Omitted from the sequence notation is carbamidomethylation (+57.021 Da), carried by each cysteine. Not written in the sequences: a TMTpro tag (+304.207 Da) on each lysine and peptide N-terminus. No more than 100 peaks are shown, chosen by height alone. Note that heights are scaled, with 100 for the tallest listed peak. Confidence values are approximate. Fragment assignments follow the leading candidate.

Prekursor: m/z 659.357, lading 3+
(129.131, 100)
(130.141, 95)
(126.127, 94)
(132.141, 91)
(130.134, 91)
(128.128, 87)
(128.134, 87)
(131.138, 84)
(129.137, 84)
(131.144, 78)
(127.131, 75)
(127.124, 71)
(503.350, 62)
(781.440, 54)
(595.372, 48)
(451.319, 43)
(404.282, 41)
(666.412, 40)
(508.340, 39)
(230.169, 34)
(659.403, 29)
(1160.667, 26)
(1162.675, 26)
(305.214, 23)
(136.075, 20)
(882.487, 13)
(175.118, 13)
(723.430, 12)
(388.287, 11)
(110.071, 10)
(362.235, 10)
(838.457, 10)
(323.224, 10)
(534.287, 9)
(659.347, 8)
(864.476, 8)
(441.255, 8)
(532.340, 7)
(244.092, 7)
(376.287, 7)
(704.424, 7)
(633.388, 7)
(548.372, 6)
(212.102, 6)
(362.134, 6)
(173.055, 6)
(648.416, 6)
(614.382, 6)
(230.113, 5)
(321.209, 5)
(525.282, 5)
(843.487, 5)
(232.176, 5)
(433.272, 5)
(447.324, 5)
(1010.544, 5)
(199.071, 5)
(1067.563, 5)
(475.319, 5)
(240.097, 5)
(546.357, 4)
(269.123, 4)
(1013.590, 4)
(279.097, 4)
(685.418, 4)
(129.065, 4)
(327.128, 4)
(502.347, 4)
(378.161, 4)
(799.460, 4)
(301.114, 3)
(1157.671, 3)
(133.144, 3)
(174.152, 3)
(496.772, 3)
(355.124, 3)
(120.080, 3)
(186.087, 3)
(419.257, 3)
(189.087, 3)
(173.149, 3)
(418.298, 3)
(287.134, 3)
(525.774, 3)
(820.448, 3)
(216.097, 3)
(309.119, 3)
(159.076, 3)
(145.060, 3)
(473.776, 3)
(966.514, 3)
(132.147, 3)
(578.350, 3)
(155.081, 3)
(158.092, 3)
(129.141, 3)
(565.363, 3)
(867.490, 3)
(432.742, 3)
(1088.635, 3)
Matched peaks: y1 +K (451.319), y2 +G (508.340), y3 +S (595.372), y5 +GA (723.430), y6 +D (838.457), y8 +GA (966.514), b1 +V (404.282), b2 +V (503.350), b3 +Y (666.412), b4 +D (781.440), b5 +T (882.487), b6 +Q (1010.544), b7 +G (1067.563), y3-NH3 (578.350), y6-H2O (820.448), b5-H2O (864.476), a1 (376.287), int(GA) (129.065), int(SG) (145.060), int(QG-CO) (158.092), int(AS) (159.076), int(DG) (173.055), int(QG) (186.087), int(TQ-H2O) (212.102), int(GAS) (216.097), int(TQ) (230.113), int(GAD) (244.092), int(TQG-H2O) (269.123), int(YD) (279.097), int(TQG) (287.134), int(GADG) (301.114), Y immonium (136.075), whole tag (305.214), reporter (126.127), reporter (127.124), reporter (127.131), reporter (128.128), reporter (128.134), reporter (129.131), reporter (129.137), reporter (129.141), reporter (130.134), reporter (130.141), reporter (131.138), reporter (131.144), reporter (132.141), reporter (132.147), reporter (133.144)
Best candidate: VVYDTQGADGASGK [very strong]
Modifications: only the fixed ones
Elemental formula: C73[13C]14H140N18[15N]4O29
Theoretical neutral mass: 1975.0508 Da
Bond coverage: 12 of 13
From protein: Ras-related protein Rab-27B (Rab27b, Q99P58)
Protein's organism: Mus musculus
Neutral mass: 1975.049 Da
Order taken from the database: G10-A11
Another precursor seems to contribute: GIGTAYK, 2+, precursor 659.40. Ions: b2 (475.319), b3 (532.340), y2 (614.382), b4 (633.388), y3 (685.418), b5 (704.424), y5 (843.487), b6 (867.490)

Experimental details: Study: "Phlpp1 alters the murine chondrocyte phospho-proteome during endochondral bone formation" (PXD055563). Material from Mus musculus was analysed. Sample conditions: material: chondrocytes; extract: total protein (unenriched); fraction: 02. Cleaved with trypsin. Instrument = Orbitrap Fusion Lumos.